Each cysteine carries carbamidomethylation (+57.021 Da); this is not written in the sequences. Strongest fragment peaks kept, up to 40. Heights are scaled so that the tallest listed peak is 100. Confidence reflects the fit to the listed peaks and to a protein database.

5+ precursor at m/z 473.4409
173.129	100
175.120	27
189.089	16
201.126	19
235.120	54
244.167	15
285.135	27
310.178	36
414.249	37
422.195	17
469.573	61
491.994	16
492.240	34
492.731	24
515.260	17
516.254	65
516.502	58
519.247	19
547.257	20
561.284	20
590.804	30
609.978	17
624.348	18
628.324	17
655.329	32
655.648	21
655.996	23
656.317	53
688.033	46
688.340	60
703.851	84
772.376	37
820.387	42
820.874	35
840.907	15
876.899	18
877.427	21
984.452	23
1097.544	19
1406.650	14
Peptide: TSLPHFHHPETSRPDSNIYK (prob. 90%)
Mods: none; Formula: C105H155N31O32; Mass error: +9.6 ppm; Explained intensity: 29%; Bonds covered: 8 of 19; Source protein: Dematin (DMTN, Q08495); Protein positions: 123-142
Annotated peaks: 310.178 [y2] | 590.804 [y10++] | 655.329 [y11++] | 703.851 [y12++] | 469.573 [y12+++] | 772.376 [y13++] | 515.260 [y13+++] | 840.907 [y14++] | 655.648 [y16+++] | 189.089 [b2] | 422.195 [internal HFH] | 519.247 [internal PHFH]

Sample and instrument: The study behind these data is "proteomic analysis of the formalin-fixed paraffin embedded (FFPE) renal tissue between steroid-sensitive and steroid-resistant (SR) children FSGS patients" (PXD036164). The origin of the sample is Homo sapiens. FFPE sections deparaffinized (xylene, ethanol series), lysed/reduced/alkylated at 99°C, trypsin digested, C18 desalted; EASY-nLC 1200 C18 75 min gradient on Q Exactive HF-X, DDA, HCD. Sample details: material: kidney biopsy, formalin-fixed paraffin-embedded; clinical group: focal segmental glomerulosclerosis (children). Proteins were digested with trypsin. Fragmentation technique: HCD.